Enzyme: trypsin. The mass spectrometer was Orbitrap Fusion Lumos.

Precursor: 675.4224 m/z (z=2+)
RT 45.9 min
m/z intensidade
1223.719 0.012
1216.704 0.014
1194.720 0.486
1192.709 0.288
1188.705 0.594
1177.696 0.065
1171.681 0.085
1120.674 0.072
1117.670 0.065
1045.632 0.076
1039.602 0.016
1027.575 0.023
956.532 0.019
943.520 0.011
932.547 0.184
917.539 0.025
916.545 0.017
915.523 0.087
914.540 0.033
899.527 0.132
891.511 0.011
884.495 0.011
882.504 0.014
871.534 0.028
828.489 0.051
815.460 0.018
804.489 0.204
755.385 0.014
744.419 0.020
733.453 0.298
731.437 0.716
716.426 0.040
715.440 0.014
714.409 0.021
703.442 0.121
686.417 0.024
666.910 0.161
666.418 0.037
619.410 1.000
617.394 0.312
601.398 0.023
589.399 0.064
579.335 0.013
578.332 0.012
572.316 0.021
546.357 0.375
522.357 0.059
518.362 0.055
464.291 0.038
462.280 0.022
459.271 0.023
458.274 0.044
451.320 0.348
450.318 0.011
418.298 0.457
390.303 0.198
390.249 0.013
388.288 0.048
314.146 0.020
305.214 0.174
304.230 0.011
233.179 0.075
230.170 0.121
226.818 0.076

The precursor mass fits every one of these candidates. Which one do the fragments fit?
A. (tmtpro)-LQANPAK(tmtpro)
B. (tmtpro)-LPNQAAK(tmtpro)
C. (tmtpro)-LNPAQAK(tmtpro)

A, i.e. (tmtpro)-LQANPAK(tmtpro). Matched ions (b and y): 12 for A, 6 for B and 6 for C.

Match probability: 99%
What each peak is: 619.41 = y3; 731.44 = b4; 418.30 = b1; 546.36 = b2; 451.32 = y1; 617.39 = b3; 733.45 = y4; 804.49 = y5; 390.30 = a1; 932.55 = y6; 305.21 = tag ion; 666.91 = precursor-NH3++; 899.53 = b6; 703.44 = a4; 915.52 = y6-NH3; 589.40 = a3; 522.36 = y2; 518.36 = a2; 828.49 = b5; 716.43 = y4-NH3; 666.42 = precursor-H2O++; 871.53 = a6; 601.40 = y3-H2O; 714.41 = b4-NH3; 314.15 = internal-QAN; 882.50 = b6-NH3; 715.44 = y4-H2O